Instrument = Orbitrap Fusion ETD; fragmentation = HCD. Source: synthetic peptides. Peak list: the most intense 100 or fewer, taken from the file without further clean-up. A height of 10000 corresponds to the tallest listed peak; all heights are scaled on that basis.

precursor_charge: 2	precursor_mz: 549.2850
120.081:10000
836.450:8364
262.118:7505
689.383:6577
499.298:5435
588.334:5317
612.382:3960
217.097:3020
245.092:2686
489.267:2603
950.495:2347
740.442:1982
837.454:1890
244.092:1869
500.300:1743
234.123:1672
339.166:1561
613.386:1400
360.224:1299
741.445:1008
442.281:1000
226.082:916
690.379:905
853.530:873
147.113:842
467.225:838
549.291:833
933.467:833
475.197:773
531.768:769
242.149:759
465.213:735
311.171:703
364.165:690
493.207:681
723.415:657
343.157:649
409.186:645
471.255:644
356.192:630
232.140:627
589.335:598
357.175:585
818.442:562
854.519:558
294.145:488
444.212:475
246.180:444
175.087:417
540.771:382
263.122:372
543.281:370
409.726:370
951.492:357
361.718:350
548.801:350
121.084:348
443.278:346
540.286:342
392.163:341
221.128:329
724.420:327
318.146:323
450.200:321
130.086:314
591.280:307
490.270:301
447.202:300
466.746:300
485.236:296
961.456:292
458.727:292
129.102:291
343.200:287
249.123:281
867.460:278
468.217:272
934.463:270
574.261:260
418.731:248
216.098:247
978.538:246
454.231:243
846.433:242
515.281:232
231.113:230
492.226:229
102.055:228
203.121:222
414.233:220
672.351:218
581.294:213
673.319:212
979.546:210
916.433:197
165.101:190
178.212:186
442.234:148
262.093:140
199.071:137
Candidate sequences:
#1 FNFTVENVK (very strong, 99%)
Modified residues: none | Monoisotopic mass: 1096.5553 Da | Precursor error: +0.1 ppm | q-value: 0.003 | Observed mass: 1096.555 Da | Specificity: one end was not made by the enzyme | Residues the ladder does not order: none
Annotated peaks: 102.055 [imm E], 120.081 [imm F], 121.084 [imm F+i], 129.102 [y1-18], 130.086 [y1-17], 147.113 [y1], 216.098 [int. EN-28], 221.128 [int. FT-28], 226.082 [int. EN-18], 231.113 [int. FT-18], 234.123 [a2], 244.092 [int. EN], 245.092 [b2-17], 246.180 [y2], 249.123 [int. FT], 262.118 [b2], 263.122 [b2+i], 343.157 [int. VEN], 343.200 [y3-17], 360.224 [y3], 392.163 [b3-17], 409.186 [b3], 409.726 [y7-18^2], 418.731 [y7^2], 442.234 [int. VENV], 444.212 [int. TVEN], 466.746 [y8-18^2], 471.255 [y4-18], 489.267 [y4], 490.270 [y4+i], 492.226 [b4-18], 493.207 [b4-17], 540.771 [prec-17^2], 549.291 [prec^2], 588.334 [y5], 589.335 [y5+i], 672.351 [y6-17], 689.383 [y6], 690.379 [y6+i], 818.442 [y7-18], 836.450 [y7], 837.454 [y7+i], 950.495 [y8], 951.492 [y8+i]